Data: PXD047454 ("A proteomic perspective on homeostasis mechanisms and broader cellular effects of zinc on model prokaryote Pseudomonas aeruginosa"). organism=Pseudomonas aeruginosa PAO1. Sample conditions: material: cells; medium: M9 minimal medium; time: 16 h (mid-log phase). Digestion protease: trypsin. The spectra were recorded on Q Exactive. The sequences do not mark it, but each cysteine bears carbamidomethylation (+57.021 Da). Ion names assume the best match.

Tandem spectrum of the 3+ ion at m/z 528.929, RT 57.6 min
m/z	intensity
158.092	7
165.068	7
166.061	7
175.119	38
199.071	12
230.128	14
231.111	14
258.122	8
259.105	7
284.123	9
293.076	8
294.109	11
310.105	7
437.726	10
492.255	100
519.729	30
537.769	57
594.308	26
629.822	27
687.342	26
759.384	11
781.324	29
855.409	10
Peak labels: y1 (175.12) | y8^2 (437.73) | y10^2 (537.77) | y11^2 (594.31) | y12^2 (629.82) | y13^2 (687.34) | y1-17 (158.09) | b3-17 (310.11) | int PDA (284.12)
Candidate sequences: {"NPDALAEAQASDARR": "90%"}
Formula: C63H105N23O25 | Matched intensity: 44% | Source protein: Amidase domain-containing protein (PA4163, Q9HWL8) | Location: 53-67 | Measured neutral mass: 1583.765 Da